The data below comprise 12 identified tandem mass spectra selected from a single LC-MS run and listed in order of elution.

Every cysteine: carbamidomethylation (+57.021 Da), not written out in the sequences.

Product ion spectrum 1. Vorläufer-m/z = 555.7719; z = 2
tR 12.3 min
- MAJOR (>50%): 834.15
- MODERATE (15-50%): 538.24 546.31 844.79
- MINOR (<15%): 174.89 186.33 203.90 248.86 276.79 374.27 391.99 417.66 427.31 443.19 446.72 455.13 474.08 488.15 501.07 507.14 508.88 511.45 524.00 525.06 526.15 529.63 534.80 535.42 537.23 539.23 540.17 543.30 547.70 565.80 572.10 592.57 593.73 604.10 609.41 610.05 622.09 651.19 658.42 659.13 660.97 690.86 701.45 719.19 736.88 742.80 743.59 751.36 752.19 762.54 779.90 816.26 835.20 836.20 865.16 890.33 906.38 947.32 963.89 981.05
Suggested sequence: YLDDDDKVK, probability 99%
Ion assignments: 248.86 = a2; 276.79 = b2; 391.99 = b3; 417.66 = y7(2+); 507.14 = b4; 622.09 = b5; 719.19 = y6; 816.26 = y7-H2O; 834.15 = y7; 835.20 = y7 isotope; 865.16 = b7; 947.32 = y8

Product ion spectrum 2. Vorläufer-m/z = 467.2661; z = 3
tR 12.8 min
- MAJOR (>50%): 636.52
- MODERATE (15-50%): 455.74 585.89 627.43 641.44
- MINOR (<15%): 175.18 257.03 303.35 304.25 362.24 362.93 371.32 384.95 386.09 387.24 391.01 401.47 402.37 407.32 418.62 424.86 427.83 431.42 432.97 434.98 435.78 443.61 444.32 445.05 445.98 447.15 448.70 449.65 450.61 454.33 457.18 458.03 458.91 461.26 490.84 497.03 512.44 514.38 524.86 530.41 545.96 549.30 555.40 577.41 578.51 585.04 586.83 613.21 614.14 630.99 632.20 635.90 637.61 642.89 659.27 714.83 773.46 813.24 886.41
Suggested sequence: KTFHLNEQVKR, probability 99%
Ion assignments: 175.18 = y1; 303.35 = y2; 402.37 = y3; 435.78 = b7(2+); 443.61 = y7(2+); 512.44 = y8(2+) or y4-H2O; 514.38 = b4; 530.41 = y4; 585.89 = y9(2+); 627.43 = b5; 636.52 = y10(2+); 773.46 = y6

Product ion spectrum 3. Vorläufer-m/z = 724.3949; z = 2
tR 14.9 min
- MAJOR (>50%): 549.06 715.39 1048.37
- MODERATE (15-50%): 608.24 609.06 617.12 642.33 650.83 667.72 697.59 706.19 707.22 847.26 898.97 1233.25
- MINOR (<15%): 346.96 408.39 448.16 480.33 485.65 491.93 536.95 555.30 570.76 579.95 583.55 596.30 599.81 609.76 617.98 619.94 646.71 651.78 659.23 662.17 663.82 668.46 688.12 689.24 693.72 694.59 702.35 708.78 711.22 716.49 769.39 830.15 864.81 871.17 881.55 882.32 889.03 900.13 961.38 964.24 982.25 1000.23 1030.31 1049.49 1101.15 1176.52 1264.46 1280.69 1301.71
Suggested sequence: ITGQSNQGITTTVK, probability 99%
Ion assignments: 346.96 = y3; 448.16 = y4; 549.06 = y5; 608.24 = y12-H2O(2+); 617.12 = y12(2+); 662.17 = y6; 667.72 = y13(2+); 711.22 = b7-H2O; 715.39 = p-H2O(2+); 830.15 = y8-NH3; 847.26 = y8; 871.17 = a9; 882.32 = b9-NH3; 898.97 = b9; 900.13 = b9 isotope; 961.38 = y9; 982.25 = b10-H2O; 1000.23 = b10; 1030.31 = y10-H2O; 1048.37 = y10; 1049.49 = y10 isotope; 1101.15 = b11; 1176.52 = y11; 1233.25 = y12

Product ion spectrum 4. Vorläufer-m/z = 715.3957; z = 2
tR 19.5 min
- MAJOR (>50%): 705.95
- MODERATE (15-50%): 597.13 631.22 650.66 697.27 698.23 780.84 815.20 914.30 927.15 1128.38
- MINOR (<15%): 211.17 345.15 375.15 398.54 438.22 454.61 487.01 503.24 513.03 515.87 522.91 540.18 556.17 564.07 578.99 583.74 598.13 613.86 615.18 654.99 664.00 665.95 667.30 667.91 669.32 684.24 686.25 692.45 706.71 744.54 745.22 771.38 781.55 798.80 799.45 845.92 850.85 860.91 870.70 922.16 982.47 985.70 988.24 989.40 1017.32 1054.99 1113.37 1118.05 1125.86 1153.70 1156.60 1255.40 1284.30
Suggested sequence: AGTSQAVALQQTVR, probability 99%
Ion assignments: 375.15 = y3; 503.24 = y4; 515.87 = b6; 597.13 = b7-H2O; 615.18 = b7; 631.22 = y5; 669.32 = b8-NH3; 686.25 = b8; 705.95 = p-H2O(2+); 744.54 = y6; 771.38 = a9; 799.45 = b9; 815.20 = y7; 914.30 = y8; 927.15 = b10; 985.70 = y9; 1113.37 = y10; 1156.60 = b12; 1255.40 = b13

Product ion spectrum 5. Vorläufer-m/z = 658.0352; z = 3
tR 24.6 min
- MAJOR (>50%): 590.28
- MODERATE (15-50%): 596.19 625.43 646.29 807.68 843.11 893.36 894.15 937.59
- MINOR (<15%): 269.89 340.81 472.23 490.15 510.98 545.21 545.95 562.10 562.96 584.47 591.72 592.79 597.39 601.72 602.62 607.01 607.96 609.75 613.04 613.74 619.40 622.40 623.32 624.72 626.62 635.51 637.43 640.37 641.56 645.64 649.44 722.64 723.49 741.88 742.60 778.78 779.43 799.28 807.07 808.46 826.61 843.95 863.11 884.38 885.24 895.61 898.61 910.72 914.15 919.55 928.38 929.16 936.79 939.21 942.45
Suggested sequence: VSTAGLQILAKREDQNTK, probability 99%
Ion assignments: 490.15 = y4; 545.21 = y9(2+); 596.19 = y16(3+); 625.43 = y17(3+); 640.37 = b7-NH3; 641.56 = b7-NH3 isotope; 722.64 = y12(2+); 741.88 = b14(2+); 807.68 = y14(2+); 843.11 = y15(2+); 893.36 = y16(2+)

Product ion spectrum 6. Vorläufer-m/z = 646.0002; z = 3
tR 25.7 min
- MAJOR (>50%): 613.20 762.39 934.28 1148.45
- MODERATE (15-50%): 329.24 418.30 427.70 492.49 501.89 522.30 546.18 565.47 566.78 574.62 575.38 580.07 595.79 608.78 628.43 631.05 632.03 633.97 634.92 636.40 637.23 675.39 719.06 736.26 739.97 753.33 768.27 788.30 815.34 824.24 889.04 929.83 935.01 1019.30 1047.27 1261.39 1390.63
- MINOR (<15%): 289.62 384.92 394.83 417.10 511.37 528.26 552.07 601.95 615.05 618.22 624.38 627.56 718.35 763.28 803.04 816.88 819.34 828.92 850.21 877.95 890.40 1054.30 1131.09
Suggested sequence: [Gln->pyro-Glu]-QTTVSYRDLTIEKENR, probability 99%
Ion assignments: 394.83 = y6(2+); 418.30 = y3; 501.89 = y8(2+); 546.18 = y4; 574.62 = b10(2+); 628.43 = y10-H2O(2+); 637.23 = y10(2+); 675.39 = y5; 719.06 = y11(2+); 762.39 = y12(2+); 788.30 = y6; 815.34 = b14-H2O(2+); 819.34 = b7; 824.24 = b14(2+); 934.28 = b8; 1148.45 = b10; 1390.63 = b12

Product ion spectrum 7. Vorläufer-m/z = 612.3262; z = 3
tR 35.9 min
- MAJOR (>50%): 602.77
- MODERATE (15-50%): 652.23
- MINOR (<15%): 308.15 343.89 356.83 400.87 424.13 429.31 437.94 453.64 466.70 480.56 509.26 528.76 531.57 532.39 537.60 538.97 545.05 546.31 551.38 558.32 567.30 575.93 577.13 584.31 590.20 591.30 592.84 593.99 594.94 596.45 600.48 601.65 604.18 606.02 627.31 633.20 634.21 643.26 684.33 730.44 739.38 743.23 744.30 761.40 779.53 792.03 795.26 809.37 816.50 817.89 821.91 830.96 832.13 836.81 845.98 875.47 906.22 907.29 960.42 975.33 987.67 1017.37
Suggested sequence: SGGGVRLGFEGGQTPLFR, probability 99%
Ion assignments: 509.26 = b11(2+); 532.39 = y4; 633.20 = y5; 634.21 = y5 isotope; 652.23 = b14(2+); 684.33 = b8; 739.38 = y13(2+); 761.40 = y6; 830.96 = b17(2+); 845.98 = y16(2+); 875.47 = y8; 960.42 = b10

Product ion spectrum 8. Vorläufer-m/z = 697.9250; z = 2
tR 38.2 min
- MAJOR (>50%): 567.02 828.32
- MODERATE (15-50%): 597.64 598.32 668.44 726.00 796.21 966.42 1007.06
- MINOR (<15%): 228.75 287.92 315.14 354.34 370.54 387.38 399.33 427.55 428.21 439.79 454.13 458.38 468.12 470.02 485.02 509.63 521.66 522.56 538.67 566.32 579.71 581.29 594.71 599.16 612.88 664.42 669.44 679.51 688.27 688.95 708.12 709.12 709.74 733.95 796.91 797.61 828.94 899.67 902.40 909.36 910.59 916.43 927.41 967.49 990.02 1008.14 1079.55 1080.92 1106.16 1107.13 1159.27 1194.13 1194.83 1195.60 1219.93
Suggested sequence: AILGLVPPTTGSIR, probability 90%
Ion assignments: 287.92 = y2; 468.12 = b5; 567.02 = b6; 664.42 = b7; 688.95 = p-H2O(2+); 828.32 = y8; 909.36 = y9-H2O; 927.41 = y9

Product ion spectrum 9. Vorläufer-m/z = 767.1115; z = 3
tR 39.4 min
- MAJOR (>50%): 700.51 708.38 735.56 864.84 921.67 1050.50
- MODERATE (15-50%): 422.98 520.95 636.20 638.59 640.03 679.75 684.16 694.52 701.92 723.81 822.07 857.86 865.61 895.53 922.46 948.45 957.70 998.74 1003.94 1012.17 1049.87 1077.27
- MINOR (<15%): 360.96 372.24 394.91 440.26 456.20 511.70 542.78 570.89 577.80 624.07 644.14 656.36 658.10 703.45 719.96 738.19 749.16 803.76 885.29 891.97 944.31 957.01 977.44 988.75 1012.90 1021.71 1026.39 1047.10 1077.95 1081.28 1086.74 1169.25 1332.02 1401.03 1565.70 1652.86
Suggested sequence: SIGEAISILKFTPRGASPVVEK, probability 99%
Ion assignments: 440.26 = b5-H2O; 456.20 = y4-H2O; 570.89 = y11(2+); 638.59 = y18(3+); 679.75 = b13(2+); 700.51 = y20(3+); 708.38 = y13(2+); 738.19 = y21(3+); 864.84 = b17(2+) or y16(2+); 921.67 = y17(2+); 957.01 = y18(2+); 1021.71 = y19(2+); 1050.50 = y20(2+); 1077.27 = b21(2+)

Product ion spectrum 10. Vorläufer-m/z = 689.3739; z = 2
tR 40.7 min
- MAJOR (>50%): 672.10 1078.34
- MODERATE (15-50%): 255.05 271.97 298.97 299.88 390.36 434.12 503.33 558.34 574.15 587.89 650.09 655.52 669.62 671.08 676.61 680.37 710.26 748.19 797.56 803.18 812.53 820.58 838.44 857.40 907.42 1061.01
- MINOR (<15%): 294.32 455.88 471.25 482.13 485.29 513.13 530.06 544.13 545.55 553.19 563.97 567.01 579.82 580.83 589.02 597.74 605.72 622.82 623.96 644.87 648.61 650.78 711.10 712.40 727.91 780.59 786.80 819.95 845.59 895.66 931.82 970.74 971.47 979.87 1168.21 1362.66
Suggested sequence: WLGNSGLFINTR, probability 99%
Ion assignments: 271.97 = a2; 299.88 = b2; 390.36 = y3; 471.25 = b4; 485.29 = y4-H2O; 503.33 = y4; 530.06 = a5; 558.34 = b5; 650.09 = y5; 680.37 = p-H2O(2+); 710.26 = b7-H2O; 711.10 = b7-H2O isotope; 820.58 = y7; 857.40 = b8-H2O; 907.42 = y8; 971.47 = b9-NH3; 1078.34 = y10

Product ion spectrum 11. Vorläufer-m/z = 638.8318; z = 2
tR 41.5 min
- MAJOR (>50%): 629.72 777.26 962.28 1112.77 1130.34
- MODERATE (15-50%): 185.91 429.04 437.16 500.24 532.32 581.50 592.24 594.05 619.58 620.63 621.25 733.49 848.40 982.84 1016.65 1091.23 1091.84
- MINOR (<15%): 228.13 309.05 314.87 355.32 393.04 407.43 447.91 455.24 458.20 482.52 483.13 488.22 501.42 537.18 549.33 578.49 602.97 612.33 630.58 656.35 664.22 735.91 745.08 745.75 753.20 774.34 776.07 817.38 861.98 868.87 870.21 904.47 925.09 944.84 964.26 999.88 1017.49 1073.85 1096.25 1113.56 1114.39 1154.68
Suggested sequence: NAENAFEQLLK, probability 99%
Ion assignments: 185.91 = b2; 314.87 = b3; 355.32 = y3-H2O; 429.04 = b4; 483.13 = b5-NH3 or y4-H2O; 500.24 = b5; 501.42 = b5 isotope; 612.33 = y5-H2O; 629.72 = p-H2O(2+); 776.07 = b7; 777.26 = y6; 848.40 = y7; 962.28 = y8; 1091.23 = y9; 1130.34 = b10

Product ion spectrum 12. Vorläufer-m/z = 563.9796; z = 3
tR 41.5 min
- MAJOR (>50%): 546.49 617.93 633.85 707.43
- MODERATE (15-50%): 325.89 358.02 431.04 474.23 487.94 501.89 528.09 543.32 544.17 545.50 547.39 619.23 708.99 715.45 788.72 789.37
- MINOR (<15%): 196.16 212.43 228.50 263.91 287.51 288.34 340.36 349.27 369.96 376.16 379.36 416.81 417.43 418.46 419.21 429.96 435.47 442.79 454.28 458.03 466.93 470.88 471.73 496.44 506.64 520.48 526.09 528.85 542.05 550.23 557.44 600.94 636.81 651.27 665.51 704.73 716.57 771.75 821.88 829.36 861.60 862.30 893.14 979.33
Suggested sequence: IYM[Oxidation]PIDLIPDIKDK, probability 98%
Ion assignments: 358.02 = y6(2+); 487.94 = b8(2+); 617.93 = y5; 633.85 = y11(2+); 707.43 = y12(2+); 788.72 = y13(2+); 862.30 = b7

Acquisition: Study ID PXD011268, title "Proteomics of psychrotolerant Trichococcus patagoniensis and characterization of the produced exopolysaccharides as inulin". The sample was prepared from Trichococcus patagoniensis. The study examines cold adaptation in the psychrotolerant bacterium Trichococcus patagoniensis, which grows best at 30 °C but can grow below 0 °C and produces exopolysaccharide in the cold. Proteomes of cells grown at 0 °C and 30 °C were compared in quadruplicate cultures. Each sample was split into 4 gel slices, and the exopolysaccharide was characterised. Sample details: strain: DSM 18806T; material: cells; treatment: growth at 0 °C; extract: French press lysate, in-gel tryptic digest; fraction: gel slice d. Digestion was done with trypsin. For these measurements the instrument was LTQ Orbitrap and fragmentation was done by CID. Expect fragment mass errors of up to 0.5 m/z.